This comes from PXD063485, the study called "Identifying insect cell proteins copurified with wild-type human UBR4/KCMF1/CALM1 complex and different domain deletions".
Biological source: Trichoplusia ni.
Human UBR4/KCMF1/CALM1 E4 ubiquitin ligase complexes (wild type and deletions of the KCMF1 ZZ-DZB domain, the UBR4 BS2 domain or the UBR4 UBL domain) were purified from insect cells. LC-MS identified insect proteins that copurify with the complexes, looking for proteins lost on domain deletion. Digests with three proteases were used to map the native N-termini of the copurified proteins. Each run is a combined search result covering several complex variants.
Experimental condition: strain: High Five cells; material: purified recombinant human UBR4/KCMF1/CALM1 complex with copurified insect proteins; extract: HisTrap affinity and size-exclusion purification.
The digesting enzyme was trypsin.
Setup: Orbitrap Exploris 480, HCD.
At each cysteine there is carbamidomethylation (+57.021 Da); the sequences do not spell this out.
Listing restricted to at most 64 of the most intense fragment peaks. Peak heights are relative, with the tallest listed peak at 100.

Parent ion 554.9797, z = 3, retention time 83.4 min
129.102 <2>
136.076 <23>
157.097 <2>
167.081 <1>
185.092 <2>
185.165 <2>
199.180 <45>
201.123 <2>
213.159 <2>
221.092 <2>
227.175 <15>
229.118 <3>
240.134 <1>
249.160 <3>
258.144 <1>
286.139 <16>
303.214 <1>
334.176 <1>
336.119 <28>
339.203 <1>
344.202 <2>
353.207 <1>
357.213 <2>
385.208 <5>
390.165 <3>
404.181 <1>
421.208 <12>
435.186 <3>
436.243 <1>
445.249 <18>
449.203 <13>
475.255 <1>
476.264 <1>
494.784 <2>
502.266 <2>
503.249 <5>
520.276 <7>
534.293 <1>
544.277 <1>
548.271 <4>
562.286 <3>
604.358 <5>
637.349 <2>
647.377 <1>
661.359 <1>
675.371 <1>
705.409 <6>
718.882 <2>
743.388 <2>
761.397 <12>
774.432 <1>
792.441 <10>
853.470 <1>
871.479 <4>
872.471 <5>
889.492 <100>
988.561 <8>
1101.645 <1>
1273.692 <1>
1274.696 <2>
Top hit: LLYGDLVPSTGMIRK - firm
PTMs: none; Theoretical neutral mass: 1661.9175 Da; Precursor mass error: -0.1 ppm; Share of listed intensity explained: 83%; Bonds covered: 9 of 14; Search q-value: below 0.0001; Measured neutral mass: 1661.917 Da; Residues the ladder does not order: G4-D5, G11-I13, R14-K15
Ions assigned:
- y2+, 303.214
- y5+, 604.358
- y6+, 705.409
- y6++, 353.207
- y7+, 792.441
- y8+, 889.492
- y8++, 445.249
- y9+, 988.561
- y9++, 494.784
- y10+, 1101.645
- y12+, 1273.692
- y12++, 637.349
- y13++, 718.882
- b2+, 227.175
- b5+, 562.286
- b6+, 675.371
- b7+, 774.432
- y1-H2O+, 129.102
- y6-H2O++, 344.202
- y8-NH3+, 872.471
- y8-H2O++, 436.243
- b5-H2O+, 544.277
- a2+, 199.180
- a5+, 534.293
- a6+, 647.377
- int PS-CO, 157.097
- int PS-H2O, 167.081
- int PS, 185.092
- int LV-CO, 185.165
- int DL-CO, 201.123
- int LV, 213.159
- int YG, 221.092
- int DL, 229.118
- int GDL, 286.139
- int LYG, 334.176
- int YGD, 336.119
- int GDLV, 385.208
- int LYGD, 449.203
- imm(Y), 136.076
- y12+ 13C, 1274.696